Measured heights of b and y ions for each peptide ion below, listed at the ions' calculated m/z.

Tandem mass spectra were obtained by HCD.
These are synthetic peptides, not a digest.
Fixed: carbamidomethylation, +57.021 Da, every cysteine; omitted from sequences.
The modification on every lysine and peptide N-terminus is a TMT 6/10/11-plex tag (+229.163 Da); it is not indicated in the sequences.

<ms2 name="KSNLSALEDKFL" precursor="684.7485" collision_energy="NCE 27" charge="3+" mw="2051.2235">
<masses>279.170 294.218 337.734 394.755 451.297 494.813 497.295 530.332 586.874 636.428 651.395 708.909 751.455 880.498 887.538 993.582 1059.656 1064.619 1151.651 1264.735</masses>
<heights>37 61 37 171 366 427 37 622 646 500 634 1000 244 293 37 159 37 122 146 37</heights>
<label>"y(2)" "b(1)²⁺" "b(2)²⁺" "b(3)²⁺" "b(4)²⁺" "b(5)²⁺" "y(6)²⁺" "b(6)²⁺" "b(7)²⁺" "y(3)" "b(8)²⁺" "b(9)²⁺" "y(4)" "y(5)" "b(10)²⁺" "y(6)" "b(6)" "y(7)" "y(8)" "y(9)"</label>
</ms2>

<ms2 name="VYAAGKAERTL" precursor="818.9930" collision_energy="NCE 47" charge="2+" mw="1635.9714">
<masses>233.150 329.239 389.251 492.302 518.293 524.831 563.339 589.330 624.871 634.376 691.398 753.446 1003.610 1048.656 1074.647 1145.684 1248.735 1308.747</masses>
<heights>30 1000 310 580 50 30 370 60 40 200 130 20 60 30 70 90 50 140</heights>
<label>"y(2)" "b(1)" "y(3)" "b(2)" "y(4)" "b(6)²⁺" "b(3)" "y(5)" "b(8)²⁺" "b(4)" "b(5)" "b(10)²⁺" "y(7)" "b(6)" "y(8)" "y(9)" "b(8)" "y(10)"</label>
</ms2>

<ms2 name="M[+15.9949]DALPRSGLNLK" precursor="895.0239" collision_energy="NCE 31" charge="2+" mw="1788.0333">
<masses>376.276 377.206 489.360 492.233 557.351 563.270 603.403 613.893 649.411 650.848 676.354 706.925 773.508 860.540 929.508 1113.694 1226.778 1297.815 1300.688 1412.842</masses>
<heights>140 30 50 110 70 30 30 60 1000 20 80 90 60 70 10 150 30 200 20 40</heights>
<label>"y(1)" "b(1)" "y(2)" "b(2)" "y(8)²⁺" "b(3)" "y(3)" "y(9)²⁺" "y(10)²⁺" "b(10)²⁺" "b(4)" "y(11)²⁺" "y(5)" "y(6)" "b(6)" "y(8)" "y(9)" "y(10)" "b(10)" "y(11)"</label>
</ms2>